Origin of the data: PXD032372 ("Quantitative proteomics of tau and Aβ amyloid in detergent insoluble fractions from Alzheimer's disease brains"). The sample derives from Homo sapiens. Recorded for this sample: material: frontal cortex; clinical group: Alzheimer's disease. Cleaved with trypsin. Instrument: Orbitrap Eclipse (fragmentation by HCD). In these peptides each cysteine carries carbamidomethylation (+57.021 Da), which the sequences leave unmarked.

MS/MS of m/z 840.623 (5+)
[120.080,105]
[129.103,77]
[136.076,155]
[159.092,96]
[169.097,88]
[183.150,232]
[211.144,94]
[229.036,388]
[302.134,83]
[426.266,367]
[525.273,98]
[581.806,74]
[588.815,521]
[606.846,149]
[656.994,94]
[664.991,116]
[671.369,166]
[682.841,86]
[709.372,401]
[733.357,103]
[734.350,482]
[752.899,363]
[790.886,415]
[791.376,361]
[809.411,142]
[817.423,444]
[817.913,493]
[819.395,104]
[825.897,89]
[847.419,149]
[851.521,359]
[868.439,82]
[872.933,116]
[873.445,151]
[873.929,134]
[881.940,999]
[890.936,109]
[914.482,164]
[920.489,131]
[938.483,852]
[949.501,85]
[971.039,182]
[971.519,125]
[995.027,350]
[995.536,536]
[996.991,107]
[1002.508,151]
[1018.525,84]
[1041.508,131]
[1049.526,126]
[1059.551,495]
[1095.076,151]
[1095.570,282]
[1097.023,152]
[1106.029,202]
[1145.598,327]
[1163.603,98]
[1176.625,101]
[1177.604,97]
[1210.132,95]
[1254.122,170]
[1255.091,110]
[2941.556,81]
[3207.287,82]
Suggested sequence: LPPIHQFSIESDTDLSETAELIEEYEVFDPTRPRPK
Match probability: 0.98
Modifications: none
Theoretical neutral mass: 4198.0746 Da
Bond coverage: 19 of 35
Source protein: Adenylate kinase isoenzyme 5 (AK5, Q9Y6K8)
Position in protein: 98-133
Taxon: Homo sapiens
Measured neutral mass: 4198.079 Da
Peak identities: 120.080: immonium F | 129.103: y1-H2O | 136.076: immonium Y | 183.150: a2 | 211.144: b2 | 302.134: int(ETA) | 426.266: y7++ | 581.806: b10++ | 606.846: y10++ | 671.369: y11++ | 682.841: b12++ | 733.357: b13++ | 752.899: y12++ | 790.886: b14++ | 817.423: y13++ | 847.419: b15++ | 851.521: y7 | 872.933: y14-H2O++ | 873.445: y14-NH3++ | 881.940: y14++ | 890.936: b16++ | 920.489: b8 | 938.483: y15++ | 995.027: y16++ | 995.536: y16++ 13C | 996.991: b18-H2O++ | 1041.508: b19++ | 1059.551: y17++ | 1095.076: y18++ | 1095.570: y18++ 13C | 1097.023: b20-H2O++ | 1106.029: b20++ | 1145.598: y19++ | 1210.132: y20++